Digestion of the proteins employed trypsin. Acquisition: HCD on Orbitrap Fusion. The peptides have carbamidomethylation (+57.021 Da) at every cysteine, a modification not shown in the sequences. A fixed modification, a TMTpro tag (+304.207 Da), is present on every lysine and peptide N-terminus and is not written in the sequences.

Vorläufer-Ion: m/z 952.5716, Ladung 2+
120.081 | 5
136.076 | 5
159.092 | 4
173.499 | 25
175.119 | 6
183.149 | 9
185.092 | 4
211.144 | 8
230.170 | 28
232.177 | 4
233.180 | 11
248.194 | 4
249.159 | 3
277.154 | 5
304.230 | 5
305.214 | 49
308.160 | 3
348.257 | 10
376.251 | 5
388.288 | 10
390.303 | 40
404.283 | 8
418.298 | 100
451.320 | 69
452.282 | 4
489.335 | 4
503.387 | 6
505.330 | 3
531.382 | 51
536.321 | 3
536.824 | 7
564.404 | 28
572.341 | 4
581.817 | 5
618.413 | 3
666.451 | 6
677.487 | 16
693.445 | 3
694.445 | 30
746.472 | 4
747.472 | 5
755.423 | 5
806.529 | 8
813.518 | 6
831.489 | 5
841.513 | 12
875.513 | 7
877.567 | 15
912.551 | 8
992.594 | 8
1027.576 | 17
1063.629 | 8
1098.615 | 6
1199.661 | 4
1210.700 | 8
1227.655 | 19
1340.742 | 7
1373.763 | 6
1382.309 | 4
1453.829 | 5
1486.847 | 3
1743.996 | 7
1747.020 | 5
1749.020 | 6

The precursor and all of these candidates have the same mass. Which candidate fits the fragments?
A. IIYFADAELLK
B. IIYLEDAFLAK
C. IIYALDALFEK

The answer is A. Match counts for b and y ions: 20 for A, 8 for B and 8 for C.

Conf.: confident
Fragment matches:
- 418.30: b1
- 451.32: y1
- 531.38: b2
- 305.21: cleaved tag
- 390.30: a1
- 694.45: b3
- 564.40: y2
- 1227.66: b8
- 1027.58: b6
- 677.49: y3
- 877.57: y5
- 841.51: b4
- 1063.63: y7
- 912.55: b5
- 806.53: y4
- 1210.70: y8
- 992.59: y6
- 1340.74: b9
- 503.39: a2
- 1098.62: b7
- 666.45: a3
- 1373.76: y9
- 813.52: a4
- 277.15: internal IY
- 136.08: imm(Y)
- 1453.83: b10
- 120.08: imm(F)
- 1199.66: a8
- 1486.85: y10
- 249.16: internal IY-CO